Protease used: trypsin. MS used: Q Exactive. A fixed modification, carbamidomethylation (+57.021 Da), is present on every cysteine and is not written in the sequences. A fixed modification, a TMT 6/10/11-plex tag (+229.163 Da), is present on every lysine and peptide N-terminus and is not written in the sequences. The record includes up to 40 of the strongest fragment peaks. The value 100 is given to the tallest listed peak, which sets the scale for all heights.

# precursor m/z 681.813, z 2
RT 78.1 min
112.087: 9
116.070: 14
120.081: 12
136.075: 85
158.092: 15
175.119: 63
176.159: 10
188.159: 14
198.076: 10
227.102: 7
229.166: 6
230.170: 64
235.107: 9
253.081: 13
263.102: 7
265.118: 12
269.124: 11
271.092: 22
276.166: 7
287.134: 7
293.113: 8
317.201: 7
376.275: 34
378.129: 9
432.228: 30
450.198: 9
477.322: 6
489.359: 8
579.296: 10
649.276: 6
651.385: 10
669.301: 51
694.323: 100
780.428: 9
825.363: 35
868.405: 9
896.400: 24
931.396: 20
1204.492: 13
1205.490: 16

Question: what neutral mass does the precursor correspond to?
With 1.00728 as the proton mass, (m/z − 1.00728) × 2 = 1361.611 Da.

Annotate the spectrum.
694.323: b4
136.075: immonium Y
230.170: cleaved tag
175.119: y1
669.301: y5
825.363: b5
432.228: b2
896.400: b6
931.396: y7
158.092: y1-NH3
120.081: immonium F
265.118: int(YE-CO)
579.296: b3
450.198: y3-NH3
235.107: int(AY)
378.129: int(DFD)
868.405: a6
112.087: immonium R-NH3
293.113: int(YE)
317.201: b1
263.102: int(DF)
287.134: y2-NH3

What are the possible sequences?
1. SDFDMAYER: 0.99

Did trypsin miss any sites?
It has none.

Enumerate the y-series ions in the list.
y1, y5 and y7.